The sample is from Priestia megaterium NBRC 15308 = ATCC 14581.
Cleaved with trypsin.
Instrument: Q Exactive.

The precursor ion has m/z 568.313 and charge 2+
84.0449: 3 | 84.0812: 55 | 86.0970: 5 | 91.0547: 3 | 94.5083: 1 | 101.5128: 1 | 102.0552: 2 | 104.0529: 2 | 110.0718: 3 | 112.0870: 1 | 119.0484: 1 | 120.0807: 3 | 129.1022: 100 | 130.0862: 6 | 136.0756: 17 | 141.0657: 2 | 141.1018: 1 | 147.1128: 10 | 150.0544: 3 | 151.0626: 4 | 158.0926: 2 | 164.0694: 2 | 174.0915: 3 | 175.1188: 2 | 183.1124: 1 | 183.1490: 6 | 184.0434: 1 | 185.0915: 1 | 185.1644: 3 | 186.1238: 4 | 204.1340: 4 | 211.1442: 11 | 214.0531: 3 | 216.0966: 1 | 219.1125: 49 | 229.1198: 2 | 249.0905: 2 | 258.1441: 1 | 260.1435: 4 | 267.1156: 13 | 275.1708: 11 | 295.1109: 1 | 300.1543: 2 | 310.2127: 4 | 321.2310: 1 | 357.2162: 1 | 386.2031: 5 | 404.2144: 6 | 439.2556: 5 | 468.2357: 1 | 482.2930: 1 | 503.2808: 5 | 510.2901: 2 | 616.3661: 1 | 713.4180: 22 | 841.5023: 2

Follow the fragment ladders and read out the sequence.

Precursor: m/z 568.313; charge: 2+; neutral mass: 1134.611 Da.

The y series is read from the C-terminus and starts from water plus a proton (19.018):
y1 147.1128: +128.0950 = K
y2 204.1340: +57.0212 = G
y3 275.1708: +71.0368 = A
y4 404.2144: +129.0436 = E
y5 503.2808: +99.0664 = V
y6 616.3661: +113.0853 = L/I
y7 713.4180: +97.0519 = P
The gap from the last y ion to the whole peptide (MH+) is 422.20, which corresponds to an unread stretch

So far the sequence reads [422.20]PLVEAGK, with masses in place of the unread parts. L = Leu or Ile.

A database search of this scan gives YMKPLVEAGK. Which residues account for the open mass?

422.20 Da is YMK, whose residues add up to 422.199.
The whole peptide comes to 1134.611 Da, against 1134.611 measured.

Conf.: near certain
Assignments: 84.0449 is E-H2O immonium | 84.0812 is K-NH3 immonium | 86.0970 is L/I immonium | 102.0552 is E immonium | 104.0529 is M immonium | 129.1022 is y1-H2O | 130.0862 is y1-NH3 | 136.0756 is Y immonium | 147.1128 is y1 | 186.1238 is y2-H2O | 204.1340 is y2 | 258.1441 is y3-NH3 | 267.1156 is a2 | 275.1708 is y3 | 295.1109 is b2 | 300.1543 is int. VEA | 310.2127 is int. PLV | 357.2162 is y7²⁺ | 386.2031 is y4-H2O | 404.2144 is y4 | 439.2556 is int. PLVE | 503.2808 is y5 | 510.2901 is int. PLVEA | 616.3661 is y6 | 713.4180 is y7